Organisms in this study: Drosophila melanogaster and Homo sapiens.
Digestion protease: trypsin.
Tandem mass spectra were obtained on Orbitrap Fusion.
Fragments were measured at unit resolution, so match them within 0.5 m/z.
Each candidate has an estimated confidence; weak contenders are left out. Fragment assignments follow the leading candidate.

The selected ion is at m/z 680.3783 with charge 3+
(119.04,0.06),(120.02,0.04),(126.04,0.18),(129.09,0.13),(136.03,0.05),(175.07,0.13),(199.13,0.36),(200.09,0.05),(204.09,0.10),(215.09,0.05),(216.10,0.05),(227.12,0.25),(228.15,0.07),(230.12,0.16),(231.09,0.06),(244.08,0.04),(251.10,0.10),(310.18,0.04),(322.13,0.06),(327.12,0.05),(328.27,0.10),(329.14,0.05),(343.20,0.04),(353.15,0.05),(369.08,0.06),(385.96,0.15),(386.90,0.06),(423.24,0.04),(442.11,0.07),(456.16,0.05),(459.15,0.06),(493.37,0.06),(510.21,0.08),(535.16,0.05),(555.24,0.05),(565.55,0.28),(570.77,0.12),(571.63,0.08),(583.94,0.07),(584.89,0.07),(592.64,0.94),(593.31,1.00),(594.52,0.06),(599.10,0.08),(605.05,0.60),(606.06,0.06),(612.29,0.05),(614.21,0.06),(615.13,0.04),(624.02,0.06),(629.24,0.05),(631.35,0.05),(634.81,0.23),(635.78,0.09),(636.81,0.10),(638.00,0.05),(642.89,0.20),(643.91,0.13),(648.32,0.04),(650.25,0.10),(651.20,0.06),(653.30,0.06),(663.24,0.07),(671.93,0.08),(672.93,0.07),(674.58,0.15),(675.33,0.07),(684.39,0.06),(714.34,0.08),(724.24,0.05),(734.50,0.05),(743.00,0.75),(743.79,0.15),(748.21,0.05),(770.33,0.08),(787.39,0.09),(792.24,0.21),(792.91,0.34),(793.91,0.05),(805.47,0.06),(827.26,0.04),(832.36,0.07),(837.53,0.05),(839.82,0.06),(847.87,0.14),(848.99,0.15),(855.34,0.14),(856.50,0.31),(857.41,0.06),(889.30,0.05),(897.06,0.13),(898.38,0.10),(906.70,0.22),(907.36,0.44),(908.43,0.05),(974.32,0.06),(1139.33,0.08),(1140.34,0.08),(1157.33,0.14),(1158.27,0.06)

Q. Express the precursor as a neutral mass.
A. Neutral mass = 3 × (m/z − 1.00728) = 2038.113 Da.

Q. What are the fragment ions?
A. 175.07 is y1, 199.13 is a2, 227.12 is b2, 310.18 is b3-H2O, 328.27 is b3, 385.96 is y6^2, 456.16 is b4, 555.24 is b5, 593.31 is y10^2, 605.05 is y16^3, 612.29 is b6, 614.21 is y5, 642.89 is y17^3, 650.25 is y11^2, 674.58 is precursor-H2O^3, 714.34 is y12^2, 743.00 is y13^2, 770.33 is y6, 792.91 is y14^2, 837.53 is b8-H2O, 855.34 is b8, 856.50 is y15^2, 907.36 is y16^2

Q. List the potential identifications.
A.
1. ILTQVGKDPTTDRPTQLR | confident

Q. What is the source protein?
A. Another transcription unit protein (Atu, Q94546, Drosophila melanogaster), residues 542 to 559.

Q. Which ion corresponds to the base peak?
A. Peak m/z 593.31 -> y10^2: the last 10 residues (PTTDRPTQLR), charge 2+.

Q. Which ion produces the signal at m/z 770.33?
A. m/z 770.33 is assigned as y6, that is, the last 6 residues (RPTQLR), charge 1+.

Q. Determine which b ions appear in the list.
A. b2, b3, b4, b5, b6 and b8.